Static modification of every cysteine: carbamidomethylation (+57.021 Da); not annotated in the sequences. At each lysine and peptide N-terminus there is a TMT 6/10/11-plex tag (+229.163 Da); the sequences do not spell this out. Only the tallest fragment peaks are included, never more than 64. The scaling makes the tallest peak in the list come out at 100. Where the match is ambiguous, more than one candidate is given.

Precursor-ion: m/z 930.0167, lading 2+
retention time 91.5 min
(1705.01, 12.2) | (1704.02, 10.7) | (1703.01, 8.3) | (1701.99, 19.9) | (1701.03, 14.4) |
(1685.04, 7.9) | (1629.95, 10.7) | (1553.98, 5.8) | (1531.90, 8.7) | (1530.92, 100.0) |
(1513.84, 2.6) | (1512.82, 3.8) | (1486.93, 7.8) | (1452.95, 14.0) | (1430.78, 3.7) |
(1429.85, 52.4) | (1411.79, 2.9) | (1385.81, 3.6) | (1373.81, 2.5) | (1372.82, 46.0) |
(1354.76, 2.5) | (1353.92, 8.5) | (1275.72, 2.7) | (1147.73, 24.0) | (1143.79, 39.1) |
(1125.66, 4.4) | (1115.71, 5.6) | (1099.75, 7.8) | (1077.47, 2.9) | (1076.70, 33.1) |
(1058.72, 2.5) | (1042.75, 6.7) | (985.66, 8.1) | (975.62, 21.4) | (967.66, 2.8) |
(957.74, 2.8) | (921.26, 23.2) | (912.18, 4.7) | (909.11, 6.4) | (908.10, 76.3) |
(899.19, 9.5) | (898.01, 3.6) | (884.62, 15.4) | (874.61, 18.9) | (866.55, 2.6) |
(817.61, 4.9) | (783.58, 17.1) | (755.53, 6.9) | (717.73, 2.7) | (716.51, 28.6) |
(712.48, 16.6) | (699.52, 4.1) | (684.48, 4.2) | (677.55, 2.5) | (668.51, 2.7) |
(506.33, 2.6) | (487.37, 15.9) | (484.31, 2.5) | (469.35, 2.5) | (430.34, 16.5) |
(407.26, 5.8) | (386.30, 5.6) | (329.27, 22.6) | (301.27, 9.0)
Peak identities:
1530.92  y_15
1429.85  y_14
1372.82  y_13
1143.79  b_10
1076.70  y_10
716.51  y_6
1147.73  y_11
921.26  p-H2O++
329.27  b_1
975.62  y_9
874.61  y_8
783.58  b_6
712.48  b_5
430.34  b_2
487.37  b_3
884.62  b_7
1452.95  b_13
301.27  a_1
1531.90  y_15 M+1
1353.92  b_12
985.66  b_8
1685.04  b_15
755.53  a_6
1042.75  b_9
407.26  y_3
1553.98  b_14
1115.71  a_10
817.61  y_7
1125.66  b_10-H2O
684.48  a_5
699.52  y_6-NH3
1512.82  y_15-H2O
1430.78  y_14 M+1
1411.79  y_14-H2O
967.66  b_8-H2O
1275.72  y_12
506.33  y_4
866.55  b_7-H2O
1373.81  y_13 M+1
469.35  b_3-H2O
1058.72  y_10-H2O
Interpretation: VTGPQATTGTPLVTMR, probability 99%
PTMs: only the fixed ones | Chemical formula: C77[13C]4H140N21[15N]O25S | Theoretical neutral mass: 1858.0185 Da | Share of listed intensity explained: 74% | Backbone bonds with an ion: 14 of 15 | Protein's organism: Homo sapiens | Precursor neutral mass: 1858.019 Da

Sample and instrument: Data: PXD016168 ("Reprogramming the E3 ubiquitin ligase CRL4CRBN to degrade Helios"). Material from Homo sapiens was analysed. Recorded for this sample: run type: fraction series; strain: Jurkat; material: cells; health: T-cell acute lymphoblastic leukemia cell line; time: 4 hours; tmt channels: vehicle (DMSO) x3, ALV1 1 µM, ALV2 1 µM; fraction: 18. Cleaved with trypsin. Mass spectrometer: Orbitrap Fusion Lumos. Fragmentation method: CID. Low-resolution MS/MS; allow 0.5 m/z on fragment masses.